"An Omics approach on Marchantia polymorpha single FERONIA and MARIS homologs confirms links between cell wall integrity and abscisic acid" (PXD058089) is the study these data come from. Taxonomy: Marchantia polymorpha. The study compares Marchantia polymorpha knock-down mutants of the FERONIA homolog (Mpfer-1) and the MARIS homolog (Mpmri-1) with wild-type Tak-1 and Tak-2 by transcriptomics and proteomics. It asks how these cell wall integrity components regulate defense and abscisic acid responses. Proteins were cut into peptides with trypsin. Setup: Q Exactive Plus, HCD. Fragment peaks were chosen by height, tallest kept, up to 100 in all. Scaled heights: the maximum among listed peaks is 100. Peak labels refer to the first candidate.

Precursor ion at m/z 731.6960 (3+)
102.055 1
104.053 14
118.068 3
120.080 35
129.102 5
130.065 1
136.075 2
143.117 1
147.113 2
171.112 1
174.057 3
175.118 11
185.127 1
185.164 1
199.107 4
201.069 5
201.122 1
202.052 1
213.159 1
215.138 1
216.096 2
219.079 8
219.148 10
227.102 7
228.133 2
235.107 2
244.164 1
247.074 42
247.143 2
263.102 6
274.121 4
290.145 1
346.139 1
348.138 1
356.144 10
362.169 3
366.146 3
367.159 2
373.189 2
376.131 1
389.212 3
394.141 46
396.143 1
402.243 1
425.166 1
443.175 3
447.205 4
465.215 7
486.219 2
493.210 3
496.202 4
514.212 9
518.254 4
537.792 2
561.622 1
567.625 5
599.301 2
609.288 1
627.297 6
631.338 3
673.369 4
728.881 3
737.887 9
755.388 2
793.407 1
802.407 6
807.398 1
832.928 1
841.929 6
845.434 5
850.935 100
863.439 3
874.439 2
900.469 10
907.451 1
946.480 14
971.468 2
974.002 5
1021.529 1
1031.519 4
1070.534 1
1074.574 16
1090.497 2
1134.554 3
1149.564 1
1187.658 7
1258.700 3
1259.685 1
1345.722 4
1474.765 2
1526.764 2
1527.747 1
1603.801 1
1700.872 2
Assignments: immonium E (102.055), immonium M (104.053), immonium F (120.080), y1 (175.118), int. AI (185.127), int. VI-28 (185.164), int. PE-28 (199.107), int. VI (213.159), a2 (219.079), int. FV-28 (219.148), int. PE (227.102), int. DF-28 (235.107), b2 (247.074), int. FV (247.143), int. DF (263.102), y2 (290.145), int. PEE (356.144), int. DFV (362.169), a3 (366.146), b3-18 (376.131), y3 (389.212), b3 (394.141), int. PEES (443.175), a4 (465.215), b4 (493.210), int. PEESA (514.212), y4 (518.254), y9(2+) (537.792), int. PEESAI (627.297), y5 (631.338), y12(2+) (673.369), y13-18(2+) (728.881), y13(2+) (737.887), y14-18(2+) (793.407), y14(2+) (802.407), y15-18(2+) (841.929), y7 (845.434), y15(2+) (850.935), y16(2+) (900.469), y8 (946.480), y17(2+) (974.002), y18(2+) (1031.519), y9 (1074.574), y10 (1187.658), y11 (1258.700), y12 (1345.722), y13 (1474.765), y14 (1603.801), y15 (1700.872)
Call: MDFVPEESAIKTDVIEVDR
Reliability: very high, 99%
Alternative assignments: -
Mods: none
Molecular formula: C95H153N23O34S
Monoisotopic mass: 2192.0671 Da
Explained intensity: 83%
Bond coverage: 17 of 18
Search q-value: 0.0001
From protein: 40S ribosomal protein S17 (AXG93_700s1060, A0A176WPF4)
Protein's organism: Marchantia polymorpha
Stretches of unproven order: D13-V14